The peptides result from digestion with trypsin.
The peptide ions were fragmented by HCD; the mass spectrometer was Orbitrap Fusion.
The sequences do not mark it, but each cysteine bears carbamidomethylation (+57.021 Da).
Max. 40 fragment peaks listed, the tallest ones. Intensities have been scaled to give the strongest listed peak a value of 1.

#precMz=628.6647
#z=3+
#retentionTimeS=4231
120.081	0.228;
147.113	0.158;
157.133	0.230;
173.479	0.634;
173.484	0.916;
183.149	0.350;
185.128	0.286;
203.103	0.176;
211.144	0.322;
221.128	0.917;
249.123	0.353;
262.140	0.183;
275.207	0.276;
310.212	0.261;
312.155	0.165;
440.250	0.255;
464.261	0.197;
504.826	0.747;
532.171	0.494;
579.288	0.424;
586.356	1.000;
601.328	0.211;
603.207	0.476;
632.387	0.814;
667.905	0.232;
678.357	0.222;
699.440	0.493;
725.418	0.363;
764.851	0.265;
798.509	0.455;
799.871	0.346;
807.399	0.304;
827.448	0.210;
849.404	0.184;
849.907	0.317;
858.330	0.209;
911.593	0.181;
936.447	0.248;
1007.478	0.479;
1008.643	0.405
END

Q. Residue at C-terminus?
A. K, that is, lysine.

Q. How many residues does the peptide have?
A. Peptide length = 18 residues.

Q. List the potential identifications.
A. ETGM(+15.99)DAPGTPLVLPVDKK
Confidence in the match: 0.99

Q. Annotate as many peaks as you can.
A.
- 586.356: y5
- 632.387: y12^2+
- 504.826: y9^2+
- 532.171: b5-H2O
- 699.440: y6
- 603.207: b6-H2O
- 798.509: y7
- 1008.643: y9
- 725.418: y14^2+
- 183.149: internal PL-CO
- 211.144: internal PL
- 275.207: y2
- 310.212: internal PLV
- 440.250: internal PVDK
- 667.905: y13^2+
- 827.448: y16^2+
- 858.330: b9-H2O
- 911.593: y8
- 203.103: a2
- 312.155: internal PVD
- 147.113: y1

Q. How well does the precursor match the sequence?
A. Theoretical m/z = 628.6643, thus error = +0.7 ppm.

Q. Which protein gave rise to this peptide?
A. Glucosamine/galactosamine-6-phosphate isomerase domain-containing protein (CHLRE_08g370650v5, A0A2K3DH97), residues 237 to 254.

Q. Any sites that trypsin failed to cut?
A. It contains 1, located after K17.

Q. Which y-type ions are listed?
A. y1, y2, y5, y6, y7, y8, y9, y12, y13, y14 and y16.